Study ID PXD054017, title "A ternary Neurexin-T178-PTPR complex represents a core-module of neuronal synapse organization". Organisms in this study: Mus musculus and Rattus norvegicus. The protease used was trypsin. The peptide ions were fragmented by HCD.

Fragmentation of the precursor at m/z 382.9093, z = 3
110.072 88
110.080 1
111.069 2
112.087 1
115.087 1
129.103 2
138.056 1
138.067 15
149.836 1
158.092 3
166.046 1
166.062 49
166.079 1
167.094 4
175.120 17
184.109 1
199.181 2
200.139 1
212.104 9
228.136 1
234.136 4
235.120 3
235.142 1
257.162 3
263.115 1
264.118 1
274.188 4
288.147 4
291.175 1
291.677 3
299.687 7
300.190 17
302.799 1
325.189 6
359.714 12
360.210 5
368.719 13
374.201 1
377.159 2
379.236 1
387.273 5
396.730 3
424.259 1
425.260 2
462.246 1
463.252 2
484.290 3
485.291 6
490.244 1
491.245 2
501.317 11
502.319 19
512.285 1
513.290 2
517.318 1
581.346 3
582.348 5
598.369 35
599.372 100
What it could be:
#1 LLKH[+57.0215]PNIVR [85%]
PTMs: carbamidomethylation on H4
Elemental formula: C52H91N17O12
Theoretical neutral mass: 1145.7033 Da
Precursor error: +2.4 ppm
Bonds covered: 7 of 8
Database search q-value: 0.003
Stretches of unproven order: L2-K3
Assignments:
110.072	Imm-H
112.087	Imm-R-17
158.092	y1-17
175.120	y1
199.181	a2
257.162	y2-17
274.188	y2
291.175	y5-17^2
299.687	y5^2
325.189	int(PNI)
387.273	y3
396.730	y6^2
424.259	int(PNIV)
484.290	y4-17
501.317	y4
517.318	y8^2
581.346	y5-17
598.369	y5